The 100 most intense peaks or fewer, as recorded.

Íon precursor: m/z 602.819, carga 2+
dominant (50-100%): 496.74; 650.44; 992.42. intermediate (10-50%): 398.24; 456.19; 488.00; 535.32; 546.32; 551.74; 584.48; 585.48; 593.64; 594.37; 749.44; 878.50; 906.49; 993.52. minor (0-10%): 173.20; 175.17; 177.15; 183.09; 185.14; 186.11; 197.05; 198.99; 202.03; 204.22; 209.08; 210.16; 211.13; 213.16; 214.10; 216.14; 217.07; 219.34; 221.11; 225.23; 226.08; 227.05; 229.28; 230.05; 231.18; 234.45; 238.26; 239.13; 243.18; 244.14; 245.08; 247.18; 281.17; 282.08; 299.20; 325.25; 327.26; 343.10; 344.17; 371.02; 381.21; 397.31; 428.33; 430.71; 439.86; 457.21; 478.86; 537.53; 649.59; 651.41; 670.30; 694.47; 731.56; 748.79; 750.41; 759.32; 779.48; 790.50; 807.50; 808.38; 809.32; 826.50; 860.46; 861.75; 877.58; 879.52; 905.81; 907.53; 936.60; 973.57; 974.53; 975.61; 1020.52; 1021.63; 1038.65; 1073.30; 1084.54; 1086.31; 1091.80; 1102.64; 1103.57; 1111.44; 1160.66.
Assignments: 213.16 b2, 299.20 y2 or a3, 327.26 b3, 398.24 y3, 428.33 a4, 430.71 y7-H2O^2, 439.86 y7^2, 456.19 b4, 457.21 b4 M+1, 488.00 y8-H2O^2, 496.74 y8^2, 535.32 y4, 546.32 y9^2, 593.64 parent-H2O^2, 650.44 y5, 651.41 y5 M+1, 670.30 b6, 749.44 y6, 750.41 y6 M+1, 779.48 a7, 807.50 b7, 808.38 b7 M+1, 878.50 y7, 879.52 y7 M+1, 906.49 b8, 907.53 b8 M+1, 975.61 y8-NH3, 992.42 y8, 993.52 y8 M+1, 1020.52 b9, 1021.63 b9 M+1
Call: IVNEVDHVNR(+10)
Assignment confidence: 0.99
Mods: a heavy SILAC label on R10; Chemical formula: C44[13C]6H83N13[15N]4O17; Monoisotopic mass: 1203.6236 Da; Share of listed intensity explained: 76%; Cleavages seen: 9 of 9; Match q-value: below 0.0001; Protein match: GMP synthase [glutamine-hydrolyzing] (guaA, A6QE71); Observed mass: 1203.623 Da; Residues the ladder does not order: none

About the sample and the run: The specimen is from Staphylococcus aureus subsp. aureus str. Newman. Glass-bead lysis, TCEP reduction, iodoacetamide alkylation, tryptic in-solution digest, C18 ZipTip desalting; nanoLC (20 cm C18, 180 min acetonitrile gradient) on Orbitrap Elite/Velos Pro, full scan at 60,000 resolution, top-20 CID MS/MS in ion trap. Sample details: strain: Newman; material: cells; medium: chemically defined medium without methionine; treatment: methionine addition after methionine deprivation; dose: 10 mM methionine. The peptides result from digestion with trypsin. Fragment m/z values are accurate only to about 0.5.